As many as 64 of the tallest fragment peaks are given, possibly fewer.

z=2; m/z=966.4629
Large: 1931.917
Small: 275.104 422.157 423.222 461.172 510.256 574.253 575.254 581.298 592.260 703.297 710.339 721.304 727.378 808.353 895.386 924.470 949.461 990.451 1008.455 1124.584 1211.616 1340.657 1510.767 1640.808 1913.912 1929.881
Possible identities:
1) EYEGLESSLK(hib)EASFEK, fairly confident, 90%
PTMs: hydroxyisobutyrylation on K10; Molecular formula: C85H130N18O33; Error: +3.4 ppm; Matched intensity: 88%; Bond coverage: 10 of 15; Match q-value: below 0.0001; Neutral mass: 1930.911 Da; Order not fixed by the main ion series: E1-E3, S8-L9, F14-K16
Ion assignments: prec = 1931.92 | y6 = 710.34 | y10 = 1211.62 | y4 = 510.26 | b6 = 721.30 | b5 = 592.26 | b6-H2O = 703.30 | y7 = 924.47 | y11 = 1340.66 | y9 = 1124.58 | y3 = 423.22 | b3 = 422.16 | y5 = 581.30 | b4-H2O = 461.17 | y13 = 1510.77 | y12 2+ = 727.38 | b9-H2O = 990.45 | b5-H2O = 574.25 | b2-H2O = 275.10 | b9 = 1008.46

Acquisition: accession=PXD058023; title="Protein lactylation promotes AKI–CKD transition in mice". Sample from Mus musculus. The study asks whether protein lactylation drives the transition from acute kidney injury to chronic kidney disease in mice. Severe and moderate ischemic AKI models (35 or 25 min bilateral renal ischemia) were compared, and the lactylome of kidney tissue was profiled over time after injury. Experimental condition: material: kidney. Proteins were cut into peptides with trypsin. The instrument was timsTOF Pro. Where isotope peaks gave a fragment's charge, it was converted to its singly charged m/z.